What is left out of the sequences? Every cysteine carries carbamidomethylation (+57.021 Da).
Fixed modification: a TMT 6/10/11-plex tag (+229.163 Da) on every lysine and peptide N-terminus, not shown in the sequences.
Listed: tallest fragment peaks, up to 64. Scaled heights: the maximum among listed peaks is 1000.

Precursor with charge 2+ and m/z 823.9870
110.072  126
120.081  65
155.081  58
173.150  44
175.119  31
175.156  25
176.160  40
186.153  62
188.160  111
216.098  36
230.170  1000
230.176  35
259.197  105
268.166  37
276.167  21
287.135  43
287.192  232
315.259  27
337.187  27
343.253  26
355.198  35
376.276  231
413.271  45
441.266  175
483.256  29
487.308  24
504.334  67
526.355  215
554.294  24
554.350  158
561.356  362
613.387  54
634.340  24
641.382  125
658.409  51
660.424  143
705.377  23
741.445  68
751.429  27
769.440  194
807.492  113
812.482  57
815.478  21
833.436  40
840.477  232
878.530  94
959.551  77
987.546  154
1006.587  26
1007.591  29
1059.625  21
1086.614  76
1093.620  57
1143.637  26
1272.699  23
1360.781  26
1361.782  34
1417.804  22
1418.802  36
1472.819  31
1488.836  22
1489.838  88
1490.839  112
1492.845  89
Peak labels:
| m/z | ion |
|---|---|
| 376.276 | y1 +K |
| 504.334 | y2 +Q |
| 561.356 | y3 +G |
| 660.424 | y4 +V |
| 807.492 | y5 +F |
| 878.530 | y6 +A |
| 1006.587 | y7 +Q |
| 1093.620 | y8 +S |
| 1360.781 | y11 +PGL |
| 287.192 | b1 +G |
| 441.266 | b3 +PG |
| 554.350 | b4 +L |
| 641.382 | b5 +S |
| 769.440 | b6 +Q |
| 840.477 | b7 +A |
| 987.546 | b8 +F |
| 1086.614 | b9 +V |
| 1143.637 | b10 +G |
| 487.308 | y2-NH3 |
| 751.429 | b6-H2O |
| 259.197 | a1 |
| 413.271 | a3 |
| 526.355 | a4 |
| 613.387 | a5 |
| 741.445 | a6 |
| 812.482 | a7 |
| 959.551 | a8 |
| 815.478 | precursor-NH3++ |
| 155.081 | PG internal |
| 216.098 | SQ internal |
| 268.166 | PGL internal |
| 287.135 | SQA internal |
| 355.198 | PGLS internal |
| 483.256 | PGLSQ internal |
| 554.294 | PGLSQA internal |
| 120.081 | imm(F) |
| 230.170 | cleaved tag |
| 1007.591 | y7 13C |
| 1361.782 | y11 13C |
Call: GPGLSQAFVGQK (near certain)
Protein: Filamin-C (FLNC, Q14315)
Protein positions: 2642-2653
Stretches of unproven order: P2-G3

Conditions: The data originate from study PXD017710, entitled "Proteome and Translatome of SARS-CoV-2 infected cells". The sample was prepared from Homo sapiens. Sample conditions: run type: fraction series; material: cells; fraction: 7. Cleaved with trypsin. The mass spectrometer used was Q Exactive HF, with HCD as the fragmentation method.